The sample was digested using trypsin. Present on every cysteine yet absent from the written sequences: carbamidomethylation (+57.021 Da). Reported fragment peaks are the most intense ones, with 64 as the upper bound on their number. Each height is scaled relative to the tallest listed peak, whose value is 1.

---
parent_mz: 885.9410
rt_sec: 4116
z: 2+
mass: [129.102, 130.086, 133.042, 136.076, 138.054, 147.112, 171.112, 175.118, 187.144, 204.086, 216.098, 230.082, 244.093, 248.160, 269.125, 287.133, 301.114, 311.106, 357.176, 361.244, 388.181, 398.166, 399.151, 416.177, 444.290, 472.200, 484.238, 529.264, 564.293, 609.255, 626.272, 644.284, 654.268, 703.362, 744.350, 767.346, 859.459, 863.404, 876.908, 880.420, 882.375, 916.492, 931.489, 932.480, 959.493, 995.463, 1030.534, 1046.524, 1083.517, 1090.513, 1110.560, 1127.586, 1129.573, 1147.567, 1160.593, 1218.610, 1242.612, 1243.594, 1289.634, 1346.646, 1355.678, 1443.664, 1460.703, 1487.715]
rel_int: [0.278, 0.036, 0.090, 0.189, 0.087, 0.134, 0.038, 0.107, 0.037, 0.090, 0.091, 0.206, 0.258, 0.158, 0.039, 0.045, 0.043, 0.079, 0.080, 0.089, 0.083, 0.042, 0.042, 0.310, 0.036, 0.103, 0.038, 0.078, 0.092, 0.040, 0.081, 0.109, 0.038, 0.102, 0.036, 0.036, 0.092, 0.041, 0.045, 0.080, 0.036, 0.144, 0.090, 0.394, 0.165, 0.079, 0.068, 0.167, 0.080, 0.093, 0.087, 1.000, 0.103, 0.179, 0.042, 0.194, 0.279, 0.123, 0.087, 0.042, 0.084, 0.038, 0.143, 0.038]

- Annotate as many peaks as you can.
  147.11 is y1+, 248.16 is y2+, 361.24 is y3+, 859.46 is y7+, 916.49 is y8+, 1030.53 is y9+, 1127.59 is y10+, 564.29 is y10++, 1242.61 is y11+, 1355.68 is y12+, 287.13 is b3+, 416.18 is b4+, 529.26 is b5+, 644.28 is b6+, 129.10 is y1-H2O+, 130.09 is y1-NH3+, 1110.56 is y10-NH3+, 269.13 is b3-H2O+, 398.17 is b4-H2O+, 399.15 is b4-NH3+, 626.27 is b6-H2O+, 388.18 is a4+, 216.10 is internal-TN, 244.09 is internal-NE, 357.18 is internal-NEL, 472.20 is internal-NELD, 654.27 is internal-PNGPCQ, 133.04 is imm C(cam)

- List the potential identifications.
  #1 ATNELDPNGPCQIITK - 0.99

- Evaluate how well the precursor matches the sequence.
  Calculation gives m/z 885.9382, hence an error of +3.2 ppm.